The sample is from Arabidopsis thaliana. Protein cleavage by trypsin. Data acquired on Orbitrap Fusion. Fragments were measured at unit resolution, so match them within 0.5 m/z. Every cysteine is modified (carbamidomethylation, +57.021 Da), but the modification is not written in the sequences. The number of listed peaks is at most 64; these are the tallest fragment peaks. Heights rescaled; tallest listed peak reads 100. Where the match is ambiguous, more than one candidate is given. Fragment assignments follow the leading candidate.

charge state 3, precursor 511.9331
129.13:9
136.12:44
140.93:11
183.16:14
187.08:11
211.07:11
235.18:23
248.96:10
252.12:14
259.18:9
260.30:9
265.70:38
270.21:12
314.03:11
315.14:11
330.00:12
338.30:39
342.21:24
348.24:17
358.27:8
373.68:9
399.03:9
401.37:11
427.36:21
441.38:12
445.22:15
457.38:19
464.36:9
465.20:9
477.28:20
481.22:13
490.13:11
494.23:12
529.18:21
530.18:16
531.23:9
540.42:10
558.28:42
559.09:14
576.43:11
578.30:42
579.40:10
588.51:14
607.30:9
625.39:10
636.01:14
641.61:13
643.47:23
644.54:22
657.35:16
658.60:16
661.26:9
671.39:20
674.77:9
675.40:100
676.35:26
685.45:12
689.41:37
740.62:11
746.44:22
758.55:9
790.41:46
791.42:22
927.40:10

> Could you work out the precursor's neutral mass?
The calculation (m/z − 1.00728) × 3 returns 1532.777 Da.

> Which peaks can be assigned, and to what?
477.28 [y4+] | 578.30 [y5+ +T] | 675.40 [y6+ +P] | 338.30 [y6++] | 746.44 [y7+ +A] | 373.68 [y7++] | 348.24 [b3+ +ISM(ox)] | 445.22 [b4+ +P] | 558.28 [b5+ +I] | 689.41 [b6+ +M] | 129.13 [y1-H2O+] | 657.35 [y6-H2O+] | 183.16 [b2-H2O+] | 671.39 [b6-H2O+] | 559.09 [b5+ 13C] | 579.40 [y5+ 13C] | 676.35 [y6+ 13C]

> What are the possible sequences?
ISM(ox)PIMVAPTAMQK 95%

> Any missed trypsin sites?
Missed cleavages: none.